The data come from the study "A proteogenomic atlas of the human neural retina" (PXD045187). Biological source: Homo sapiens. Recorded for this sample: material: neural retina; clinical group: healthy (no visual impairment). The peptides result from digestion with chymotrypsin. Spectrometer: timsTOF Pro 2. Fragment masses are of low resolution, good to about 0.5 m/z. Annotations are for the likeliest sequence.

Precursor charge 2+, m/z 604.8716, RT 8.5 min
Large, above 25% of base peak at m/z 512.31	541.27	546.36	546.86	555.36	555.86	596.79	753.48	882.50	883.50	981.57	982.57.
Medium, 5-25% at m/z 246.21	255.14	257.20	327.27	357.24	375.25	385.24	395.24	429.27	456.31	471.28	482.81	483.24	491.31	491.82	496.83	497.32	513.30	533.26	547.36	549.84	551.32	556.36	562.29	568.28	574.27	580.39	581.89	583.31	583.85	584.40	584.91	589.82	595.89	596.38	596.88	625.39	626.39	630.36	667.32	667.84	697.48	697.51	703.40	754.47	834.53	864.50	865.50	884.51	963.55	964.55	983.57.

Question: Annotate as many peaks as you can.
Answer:
  246.21 y2
  327.27 b3
  357.24 y3-H2O
  375.25 y3
  456.31 b4
  491.31 y8^2+
  512.31 y4
  513.30 y4 M+1
  546.36 b9^2+ or y9-H2O^2+
  555.36 y9^2+
  584.40 b5
  595.89 p-H2O^2+
  625.39 y5
  697.48 b6
  753.48 y6
  754.47 y6 M+1
  834.53 b7
  864.50 y7-H2O
  882.50 y7
  883.50 y7 M+1
  963.55 b8
  981.57 y8
  982.57 y8 M+1

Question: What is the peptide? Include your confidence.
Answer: VKVEKIHEKV (0.99)